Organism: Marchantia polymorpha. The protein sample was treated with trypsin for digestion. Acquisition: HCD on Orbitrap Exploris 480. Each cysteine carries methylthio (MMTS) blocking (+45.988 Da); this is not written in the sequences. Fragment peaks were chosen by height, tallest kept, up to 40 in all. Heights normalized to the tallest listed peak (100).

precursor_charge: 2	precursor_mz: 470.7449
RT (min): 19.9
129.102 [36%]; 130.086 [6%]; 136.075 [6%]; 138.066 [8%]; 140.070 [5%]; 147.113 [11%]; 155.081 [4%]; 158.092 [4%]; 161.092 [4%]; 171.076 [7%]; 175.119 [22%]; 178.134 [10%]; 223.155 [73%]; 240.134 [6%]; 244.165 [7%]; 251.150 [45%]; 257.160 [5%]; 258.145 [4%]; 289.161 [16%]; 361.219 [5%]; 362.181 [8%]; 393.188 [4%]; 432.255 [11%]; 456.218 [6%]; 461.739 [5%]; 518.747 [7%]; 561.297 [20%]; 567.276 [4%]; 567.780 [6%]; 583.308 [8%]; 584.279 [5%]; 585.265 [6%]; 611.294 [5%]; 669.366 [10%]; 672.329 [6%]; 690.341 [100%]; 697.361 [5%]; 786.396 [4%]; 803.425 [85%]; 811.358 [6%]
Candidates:
1. HLEEASVR (0.99)
Mods: none | Chemical formula: C39H65N13O14 | Calculated mass: 939.4774 Da | Error: -2.3 ppm | Intensity explained: 68% | Bond coverage: 6 of 7 | Order taken from the database: S6-V7
Fragment ions:
m/z 158.092: y1-NH3
m/z 175.119: y1
m/z 223.155: a2
m/z 240.134: int ASV-H2O
m/z 251.150: b2
m/z 257.160: y2-NH3
m/z 258.145: int ASV
m/z 361.219: y3
m/z 362.181: b3-H2O
m/z 432.255: y4
m/z 461.739: precursor-H2O 2+
m/z 561.297: y5
m/z 672.329: y6-H2O
m/z 690.341: y6
m/z 786.396: y7-NH3
m/z 803.425: y7